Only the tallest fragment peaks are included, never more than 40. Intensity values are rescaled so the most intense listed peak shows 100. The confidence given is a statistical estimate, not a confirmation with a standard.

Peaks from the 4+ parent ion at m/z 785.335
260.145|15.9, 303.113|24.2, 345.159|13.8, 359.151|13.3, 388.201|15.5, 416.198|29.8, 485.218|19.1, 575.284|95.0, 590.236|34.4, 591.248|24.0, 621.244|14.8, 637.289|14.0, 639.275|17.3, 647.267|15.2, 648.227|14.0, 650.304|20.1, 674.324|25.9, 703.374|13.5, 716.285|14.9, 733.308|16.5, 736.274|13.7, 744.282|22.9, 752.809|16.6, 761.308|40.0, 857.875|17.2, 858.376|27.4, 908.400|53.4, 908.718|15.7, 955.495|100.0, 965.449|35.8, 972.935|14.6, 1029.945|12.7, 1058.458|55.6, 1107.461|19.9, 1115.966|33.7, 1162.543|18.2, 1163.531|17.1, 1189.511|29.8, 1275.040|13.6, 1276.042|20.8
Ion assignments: 575.284 is y5, 703.374 is y6, 1162.543 is y10, 650.304 is y11++, 857.875 is y14++, 908.400 is y15++, 1029.945 is y17++, 1058.458 is y18++, 1115.966 is y19++, 1189.511 is y20++, 1275.040 is y22++, 345.159 is b3, 416.198 is b4, 590.236 is b5, 647.267 is b6, 761.308 is b7, 1107.461 is y19-NH3++, 744.282 is b7-NH3, 260.145 is a2, 388.201 is a4, 733.308 is a7, 303.113 is int. C[+71.0371]GA, 858.376 is y14++ iso1
Likeliest peptide: LC[+71.0371]GAC[+71.0371]GNFDGDQTNDWHDSQEKPAMEK - 99%
Mods: propionamide on C2 and propionamide on C5
Calculated monoisotopic mass: 3137.2913 Da
Share of listed intensity explained: 62%
Backbone bonds with an ion: 14 of 26
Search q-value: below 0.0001
From protein: IgGFc-binding protein (FCGBP, Q9Y6R7)
Protein's organism: Homo sapiens
Order taken from the database: L1-G3, D11-Q12, N14-W16, D18-E21, P23-K27

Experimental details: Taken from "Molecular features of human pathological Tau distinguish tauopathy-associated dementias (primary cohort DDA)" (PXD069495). The analysed material came from Homo sapiens. Sample conditions: material: cerebral cortex; clinical group: Alzheimer disease; extract: sarkosyl-insoluble fraction. The digesting enzyme was trypsin. Measurements were performed with timsTOF Pro as the instrument.